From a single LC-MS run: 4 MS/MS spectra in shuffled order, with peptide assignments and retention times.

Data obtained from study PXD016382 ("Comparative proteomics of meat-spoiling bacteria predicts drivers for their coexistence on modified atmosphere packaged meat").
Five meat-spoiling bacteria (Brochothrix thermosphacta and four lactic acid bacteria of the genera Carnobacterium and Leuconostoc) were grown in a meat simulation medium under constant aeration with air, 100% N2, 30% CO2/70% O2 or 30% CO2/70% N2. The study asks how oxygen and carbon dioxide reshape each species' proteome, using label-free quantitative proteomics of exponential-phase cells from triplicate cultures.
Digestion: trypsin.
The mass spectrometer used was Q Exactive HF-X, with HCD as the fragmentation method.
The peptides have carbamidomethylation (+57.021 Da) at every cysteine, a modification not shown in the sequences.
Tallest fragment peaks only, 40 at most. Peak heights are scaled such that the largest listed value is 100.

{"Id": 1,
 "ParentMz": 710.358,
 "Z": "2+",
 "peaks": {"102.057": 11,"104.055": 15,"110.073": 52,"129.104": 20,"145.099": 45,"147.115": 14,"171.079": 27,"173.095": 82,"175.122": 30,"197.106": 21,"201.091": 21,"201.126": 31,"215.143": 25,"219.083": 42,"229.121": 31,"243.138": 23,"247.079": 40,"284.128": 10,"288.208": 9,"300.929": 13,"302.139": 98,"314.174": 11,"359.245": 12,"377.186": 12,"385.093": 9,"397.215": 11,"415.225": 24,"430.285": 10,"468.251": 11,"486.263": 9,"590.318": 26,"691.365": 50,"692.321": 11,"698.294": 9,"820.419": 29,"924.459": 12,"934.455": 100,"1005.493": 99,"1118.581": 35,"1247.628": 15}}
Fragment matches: y(8) 934.455, y(9) 1005.493, b(3) 302.139, b(2) 173.095, y(6) 691.365, a(2) 145.099, y(10) 1118.581, y(1) 175.122, y(5) 590.318, internal EL-CO 215.143, b(4) 415.225, internal EL 243.138, internal AE 201.091, y(11) 1247.628, y(3) 359.245, imm. E 102.057, b(5)-H2O 468.251, internal AEL 314.174, b(4)-H2O 397.215, y(4) 430.285, b(3)-H2O 284.128, b(5) 486.263, y(2) 288.208
Peptide: TAELANETCAAIR
P(correct): 0.99
Retention time: 38.7 min

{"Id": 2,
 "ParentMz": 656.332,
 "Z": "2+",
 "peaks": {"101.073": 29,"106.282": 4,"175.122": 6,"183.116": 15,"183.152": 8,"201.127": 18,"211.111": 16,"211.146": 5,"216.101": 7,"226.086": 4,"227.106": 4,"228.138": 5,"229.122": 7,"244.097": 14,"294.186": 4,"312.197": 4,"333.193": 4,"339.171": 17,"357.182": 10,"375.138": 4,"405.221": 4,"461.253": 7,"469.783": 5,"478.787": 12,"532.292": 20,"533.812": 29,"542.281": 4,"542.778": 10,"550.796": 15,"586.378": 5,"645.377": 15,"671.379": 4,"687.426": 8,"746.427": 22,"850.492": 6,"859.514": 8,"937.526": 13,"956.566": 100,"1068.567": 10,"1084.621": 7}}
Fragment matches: imm. Q 101.073, b(2) 244.097, y(8) 937.526, y(9) 1068.567, y(6) 687.426, a(2) 216.101, y(7) 850.492, y(1) 175.122, y(5) 586.378, b(3) 375.138, b(2)-H2O 226.086
Peptide: NEMSYTAQLVR
P(correct): 0.99
Retention time: 44.1 min

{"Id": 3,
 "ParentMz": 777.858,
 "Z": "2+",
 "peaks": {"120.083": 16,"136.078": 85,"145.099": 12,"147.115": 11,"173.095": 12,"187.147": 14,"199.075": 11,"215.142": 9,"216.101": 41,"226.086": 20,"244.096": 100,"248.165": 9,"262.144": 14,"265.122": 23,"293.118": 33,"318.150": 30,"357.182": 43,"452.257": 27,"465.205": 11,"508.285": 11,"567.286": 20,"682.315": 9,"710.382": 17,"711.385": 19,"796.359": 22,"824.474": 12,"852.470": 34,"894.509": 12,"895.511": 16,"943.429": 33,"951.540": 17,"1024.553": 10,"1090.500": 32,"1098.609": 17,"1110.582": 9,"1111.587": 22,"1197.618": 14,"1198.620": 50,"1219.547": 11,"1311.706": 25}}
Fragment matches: imm. Y 136.078, y(8) 943.429, y(9) 1090.500, b(3)-H2O 318.150, y(4) 452.257, y(7) 796.359, y(5) 567.286, imm. F 120.083, b(2) 173.095, a(2) 145.099, y(10) 1219.547, y(1) 147.115, b(4) 465.205, y(6) 682.315, y(2) 248.165
Peptide: ATYEFFNDN[Deamidated]GFTK
P(correct): 0.99
Retention time: 52.5 min

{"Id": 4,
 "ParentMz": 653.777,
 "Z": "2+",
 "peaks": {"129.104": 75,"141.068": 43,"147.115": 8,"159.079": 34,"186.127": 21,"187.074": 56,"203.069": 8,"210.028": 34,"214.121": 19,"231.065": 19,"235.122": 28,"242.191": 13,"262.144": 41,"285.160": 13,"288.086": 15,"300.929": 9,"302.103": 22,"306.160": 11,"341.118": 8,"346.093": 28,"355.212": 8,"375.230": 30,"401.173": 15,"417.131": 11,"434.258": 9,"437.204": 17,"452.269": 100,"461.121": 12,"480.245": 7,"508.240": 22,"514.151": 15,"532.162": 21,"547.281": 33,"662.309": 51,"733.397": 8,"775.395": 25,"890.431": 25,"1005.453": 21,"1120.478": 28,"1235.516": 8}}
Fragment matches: y(1)-H2O 129.104, b(2) 187.074, a(2) 159.079, y(5) 547.281, y(3) 375.230, internal DDD 346.093, y(10) 1120.478, y(7) 775.395, y(8) 890.431, b(3) 302.103, y(9) 1005.453, b(5) 532.162, y(8)-NH3 2+ 437.204, b(5)-H2O 514.151, internal DIDG 401.173, internal DGD 288.086, y(2)-H2O 242.191, internal DDDD 461.121, b(4) 417.131, y(1) 147.115
Peptide: N[Deamidated]ADDDDIDGDLK
P(correct): 0.90
Next best: N[Deamidated]ADDDIDDGDLK, probability 0.10
The peaks leave doubt about the order of one residue pair.
Retention time: 36.6 min